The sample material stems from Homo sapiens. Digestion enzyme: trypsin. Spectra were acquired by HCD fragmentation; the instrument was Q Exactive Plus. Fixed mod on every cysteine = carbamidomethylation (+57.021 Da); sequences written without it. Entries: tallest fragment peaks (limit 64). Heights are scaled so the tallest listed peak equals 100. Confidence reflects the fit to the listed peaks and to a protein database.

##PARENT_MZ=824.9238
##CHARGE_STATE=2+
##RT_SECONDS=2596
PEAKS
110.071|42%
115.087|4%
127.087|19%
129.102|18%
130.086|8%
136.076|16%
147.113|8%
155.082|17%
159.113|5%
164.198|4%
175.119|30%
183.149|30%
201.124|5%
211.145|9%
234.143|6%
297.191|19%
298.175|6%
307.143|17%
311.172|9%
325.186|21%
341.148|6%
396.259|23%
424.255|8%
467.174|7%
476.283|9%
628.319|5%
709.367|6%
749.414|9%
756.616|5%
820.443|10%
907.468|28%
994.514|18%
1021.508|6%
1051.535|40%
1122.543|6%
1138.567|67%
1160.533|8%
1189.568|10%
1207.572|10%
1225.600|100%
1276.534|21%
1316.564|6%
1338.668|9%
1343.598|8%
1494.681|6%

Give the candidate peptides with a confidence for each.
VGGPISSGSSASSVTVTR, probability 0.99

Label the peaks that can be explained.
127.09 is internal-GP-CO | 129.10 is a2 | 155.08 is internal-GP | 175.12 is y1 | 183.15 is internal-PI-CO | 201.12 is internal-IS | 211.15 is internal-PI | 298.18 is internal-PIS | 311.17 is b4 | 325.19 is internal-GGPI | 396.26 is a5 | 424.26 is b5 | 476.28 is y4 | 709.37 is y15-H2O^2 | 749.41 is y7 | 820.44 is y8 | 994.51 is y10 | 1051.54 is y11 | 1138.57 is y12 | 1225.60 is y13

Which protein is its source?
Prelamin-A/C (LMNA, P02545), residues 607 to 624.

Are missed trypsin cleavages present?
There are none.

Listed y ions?
y1, y4, y7, y8, y10, y11, y12 and y13.

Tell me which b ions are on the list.
b4 and b5.